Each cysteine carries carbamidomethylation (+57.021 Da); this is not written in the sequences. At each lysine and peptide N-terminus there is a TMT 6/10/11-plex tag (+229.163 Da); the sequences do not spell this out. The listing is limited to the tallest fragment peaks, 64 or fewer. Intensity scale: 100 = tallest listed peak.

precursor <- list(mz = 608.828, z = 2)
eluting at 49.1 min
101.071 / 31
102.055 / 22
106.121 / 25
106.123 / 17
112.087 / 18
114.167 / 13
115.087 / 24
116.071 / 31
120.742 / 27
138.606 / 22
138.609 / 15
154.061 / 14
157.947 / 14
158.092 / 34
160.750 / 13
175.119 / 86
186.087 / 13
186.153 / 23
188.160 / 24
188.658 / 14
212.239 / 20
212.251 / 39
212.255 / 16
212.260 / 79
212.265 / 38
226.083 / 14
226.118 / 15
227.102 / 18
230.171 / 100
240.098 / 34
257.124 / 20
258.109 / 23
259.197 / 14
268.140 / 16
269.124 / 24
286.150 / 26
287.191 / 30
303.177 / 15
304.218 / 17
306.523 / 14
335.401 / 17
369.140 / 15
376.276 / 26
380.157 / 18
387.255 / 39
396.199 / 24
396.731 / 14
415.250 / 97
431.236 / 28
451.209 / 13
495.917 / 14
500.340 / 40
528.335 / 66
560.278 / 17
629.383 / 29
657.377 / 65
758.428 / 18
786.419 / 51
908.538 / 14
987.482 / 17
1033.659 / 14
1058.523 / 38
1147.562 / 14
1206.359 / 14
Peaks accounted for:
mz,ion
175.12,y1 +R
303.18,y2 +Q
431.24,y3 +Q
560.28,y4 +E
287.19,b1 +G
415.25,b2 +Q
528.34,b3 +I
657.38,b4 +E
786.42,b5 +E
158.09,y1-NH3
286.15,y2-NH3
259.20,a1
387.26,a2
500.34,a3
629.38,a4
758.43,a5
101.07,imm. Q
102.06,imm. E
112.09,imm. R-NH3
230.17,cleaved tag
Top hit: GQIEEQQR
Certainty: 99%
PTMs: only the fixed ones | Monoisotopic mass: 1215.6411 Da | Bonds covered: 7 of 7 | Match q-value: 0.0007 | Protein match: Pre-mRNA-processing factor 6 (Prp6, Q9VVU6) | Protein's organism: Drosophila melanogaster | Neutral mass: 1215.641 Da | Stretches of unproven order: none

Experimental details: The sample was sourced from Drosophila melanogaster. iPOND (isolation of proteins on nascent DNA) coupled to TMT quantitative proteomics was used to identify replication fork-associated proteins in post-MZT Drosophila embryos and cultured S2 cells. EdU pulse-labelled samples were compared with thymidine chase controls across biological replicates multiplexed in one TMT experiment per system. The sample: material: whole embryos; time: 3-5 h after egg laying (post-MZT); extract: iPOND streptavidin pull-down of EdU-labelled nascent chromatin; multiplexed conditions: EdU pulse and thymidine chase replicates. Cleavage enzyme: trypsin. The fragments were produced by HCD.